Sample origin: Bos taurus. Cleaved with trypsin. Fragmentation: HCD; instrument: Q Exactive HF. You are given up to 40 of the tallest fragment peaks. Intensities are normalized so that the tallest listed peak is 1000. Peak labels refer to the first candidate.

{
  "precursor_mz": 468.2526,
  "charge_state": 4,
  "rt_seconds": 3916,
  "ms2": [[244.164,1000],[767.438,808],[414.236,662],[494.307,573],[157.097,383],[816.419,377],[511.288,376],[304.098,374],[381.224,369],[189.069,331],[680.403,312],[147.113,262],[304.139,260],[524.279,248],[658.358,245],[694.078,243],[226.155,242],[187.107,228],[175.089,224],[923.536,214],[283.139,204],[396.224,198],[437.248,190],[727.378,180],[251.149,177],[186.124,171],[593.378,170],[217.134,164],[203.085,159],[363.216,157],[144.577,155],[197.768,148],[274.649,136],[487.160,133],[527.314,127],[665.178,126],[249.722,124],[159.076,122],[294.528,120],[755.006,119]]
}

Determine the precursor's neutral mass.
The expression (m/z − 1.00728) × 4 evaluates to 1868.981 Da.

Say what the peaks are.
  147.113 y1 +K
  244.164 y2 +P
  381.224 y3 +H
  494.307 y4 +I
  593.378 y5 +V
  680.403 y6 +S
  767.438 y7 +S
  923.536 y9 +GV
  414.236 b4
  511.288 b5 +P
  658.358 b6 +F
  816.419 b8 +SA
  226.155 y2-18
  363.216 y3-18
  283.139 b3-18
  396.224 b4-18
  727.378 b7-18
  157.097 int(GV)
  159.076 int(SA)
  175.089 int(AM-28)
  186.124 int(GK)
  187.107 int(VS)
  189.069 int(MG)
  203.085 int(AM)
  251.149 int(IH)
  437.248 int(SVIH)

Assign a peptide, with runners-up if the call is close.
DGKLPFSAMGVSSVIHPK (confidence 0.99)

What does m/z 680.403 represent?
That peak, m/z 680.403, is y6: the last 6 residues (SVIHPK), charge 1+.

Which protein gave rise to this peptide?
Oxygen-dependent coproporphyrinogen-III oxidase, mitochondrial (CPOX, E1BKY9), residues 228 to 245.